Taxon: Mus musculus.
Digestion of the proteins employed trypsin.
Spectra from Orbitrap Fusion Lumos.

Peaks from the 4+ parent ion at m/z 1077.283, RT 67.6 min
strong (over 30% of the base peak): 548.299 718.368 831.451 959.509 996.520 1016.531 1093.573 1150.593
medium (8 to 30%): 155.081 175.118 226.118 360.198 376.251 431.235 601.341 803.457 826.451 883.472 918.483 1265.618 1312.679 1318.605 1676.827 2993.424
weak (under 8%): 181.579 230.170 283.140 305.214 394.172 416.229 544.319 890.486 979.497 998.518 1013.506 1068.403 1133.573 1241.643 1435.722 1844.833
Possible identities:
  [+304.2071]-AGDP[+15.9949]GLQGPAGAP[+15.9949]GEK[+304.2071]GEP[+15.9949]GDDGPSGLDGPP[+15.9949]GPQGLAGQR | more likely than not, 70%
Observed mass: 4305.103 Da
Annotation: 155.081 = GP internal, 175.118 = y(1), 226.118 = PQ internal, 283.140 = QGP internal, 305.214 = whole tag, 360.198 = y(3), 376.251 = b(1), 431.235 = y(4), 544.319 = y(5), 548.299 = b(3), 601.341 = y(6), 718.368 = b(5), 803.457 = a(6), 826.451 = y(8), 831.451 = b(6), 883.472 = y(9), 918.483 = P[+15.9949]GEK[+304.2071]GE internal, 959.509 = b(7), 979.497 = y(10)-NH3, 996.520 = y(10), 998.518 = b(8)-H2O, 1016.531 = b(8), 1093.573 = y(11), 1133.573 = y(12)-NH3, 1150.593 = y(12), 1241.643 = b(11), 1265.618 = y(13), 1312.679 = b(12), 1435.722 = y(15), 1676.827 = y(18)